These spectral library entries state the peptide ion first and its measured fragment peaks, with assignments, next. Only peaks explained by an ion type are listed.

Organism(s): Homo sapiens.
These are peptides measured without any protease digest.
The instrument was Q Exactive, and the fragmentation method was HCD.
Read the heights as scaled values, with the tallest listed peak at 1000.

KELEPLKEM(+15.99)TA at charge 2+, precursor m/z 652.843
101.1078 <123> "a1"
102.0555 <123> "immonium E"
173.0925 <42> "y2-H2O"
191.1030 <105> "y2"
240.1345 <421> "b2-H2O"
241.1169 <67> "b2-NH3"
243.1345 <114> "internal EL"
258.1451 <185> "b2"
339.2403 <95> "internal PLK"
371.2304 <139> "b3"
468.2847 <47> "internal EPLK"
472.2807 <46> "a4"
482.2643 <98> "b4-H2O"
483.2488 <81> "b4-NH3"
500.2722 <496> "b4"
557.7988 <117> "b9(2+)"
595.2766 <133> "y5"
599.3176 <70> "b10-H2O(2+)"
608.3177 <115> "b10(2+)"
615.3146 <45> "internal PLKEM(+15.99)"
620.8436 <755> "precursor-CH4SO(2+)"
643.8391 <242> "precursor-H2O(2+)"
644.3347 <303> "precursor-NH3(2+)"
710.4053 <153> "b6"
716.3607 <98> "internal PLKEM(+15.99)T"
741.4118 <167> "y7-CH4SO"
787.4022 <81> "y7-H2O"
805.4120 <1000> "y7"
838.5026 <79> "b7"
916.4493 <81> "y8-H2O"
934.4609 <143> "y8"
983.5395 <102> "y9-CH4SO"
1047.5468 <329> "y9"
1114.5781 <71> "b9"
1158.5638 <47> "y10-H2O"
1176.5812 <156> "y10"
Confidence: near certain, 99%

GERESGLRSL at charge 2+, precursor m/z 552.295
84.0450 <139> "immonium E-H2O"
86.0970 <1000> "immonium L/I"
102.0553 <209> "immonium E"
132.1020 <276> "y1"
159.0764 <146> "a2"
187.0715 <257> "b2"
219.1354 <174> "y2"
443.2298 <286> "b8(2+)"
459.2643 <308> "y8(2+)"
543.2873 <573> "precursor-H2O(2+)"
543.7802 <468> "precursor-NH3(2+)"
632.3746 <150> "y6"
761.4171 <155> "y7"
Confidence: near certain, 98%

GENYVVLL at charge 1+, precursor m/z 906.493
72.0815 <464> "immonium V"
86.0970 <738> "immonium L/I"
87.0559 <120> "immonium N"
136.0755 <151> "immonium Y"
187.0717 <185> "b2"
245.1861 <155> "y2"
301.1142 <614> "b3"
362.2065 <107> "internal YVV"
377.1820 <651> "internal NYV"
436.1827 <583> "a4"
464.1774 <845> "b4"
476.2504 <174> "internal NYVV"
535.2518 <535> "a5"
545.2341 <106> "b5-H2O"
546.2195 <503> "b5-NH3"
563.2459 <1000> "b5"
634.3191 <249> "a6"
644.3019 <120> "b6-H2O"
645.2873 <419> "b6-NH3"
662.3129 <617> "b6"
747.3995 <98> "a7"
758.3771 <189> "b7-NH3"
775.3992 <295> "b7"
Confidence: near certain, 99%

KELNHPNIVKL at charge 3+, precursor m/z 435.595
102.0553 <231> "immonium E"
110.0716 <657> "immonium H"
132.1019 <1000> "y1"
240.1344 <121> "b2-H2O"
260.1969 <435> "y2"
325.1868 <269> "internal PNI"
333.7128 <140> "y6-NH3(2+)"
342.2260 <666> "y6(2+)"
359.2654 <113> "y3"
408.7036 <253> "b7-NH3(2+)"
417.2189 <402> "b7(2+)"
429.9194 <502> "precursor-NH3(3+)"
465.2456 <216> "b8-NH3(2+)"
468.2423 <207> "b4-NH3"
473.7590 <324> "b8(2+)"
523.2954 <164> "b9(2+)"
579.8323 <117> "y10-H2O(2+)"
586.3914 <186> "y5"
594.3362 <126> "a5"
605.3047 <266> "b5-NH3"
622.3311 <450> "b5"
683.4432 <195> "y6"
1045.5720 <118> "b9"
Confidence: near certain, 99%

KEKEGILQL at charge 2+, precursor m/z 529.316
84.0450 <99> "immonium E-H2O"
84.0814 <342> "immonium K-NH3"
86.0970 <1000> "immonium L/I"
101.0712 <110> "immonium Q"
102.0553 <83> "immonium E"
132.1020 <230> "y1"
187.0713 <53> "internal EG"
240.1341 <88> "b2-H2O"
242.1497 <427> "y2-H2O"
243.1336 <348> "y2-NH3"
258.1452 <41> "b2"
260.1603 <195> "y2"
300.1539 <37> "internal EGI"
356.2183 <46> "y3-NH3"
373.2437 <55> "y3"
399.7408 <101> "b7(2+)"
454.7638 <44> "b8-H2O(2+)"
455.2568 <118> "b8-NH3(2+)"
463.7703 <168> "b8(2+)"
520.8035 <264> "precursor-NH3(2+)"
657.3926 <37> "a6"
667.3772 <36> "b6-H2O"
668.3666 <42> "b6-NH3"
685.3865 <209> "b6"
770.4736 <40> "a7"
781.4441 <41> "b7-NH3"
798.4700 <366> "b7"
800.4830 <86> "y7"
926.5296 <76> "b8"
929.5287 <102> "y8"
Confidence: near certain, 99%

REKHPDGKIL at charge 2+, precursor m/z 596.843
84.0453 <30> "immonium E-H2O"
84.0816 <147> "immonium K-NH3"
86.0973 <194> "immonium L/I"
102.0557 <32> "immonium E"
110.0717 <166> "immonium H"
186.1240 <65> "internal GK"
245.1869 <53> "y2"
286.1508 <35> "b2"
299.2060 <27> "internal GKI"
398.2059 <121> "internal PDGK"
410.7056 <38> "b7(2+)"
414.2480 <128> "b3"
430.3048 <119> "y4"
465.7519 <59> "b8-H2O(2+)"
474.7537 <829> "b8(2+)"
511.2892 <47> "internal PDGKI"
522.2910 <547> "b9-H2O(2+)"
531.2968 <1000> "b9(2+)"
533.2971 <35> "b4-H2O"
551.3058 <354> "b4"
587.8383 <180> "precursor-H2O(2+)"
642.3812 <200> "y6"
763.3873 <222> "b6"
779.4436 <35> "y7"
948.5079 <62> "b8"
Confidence: near certain, 99%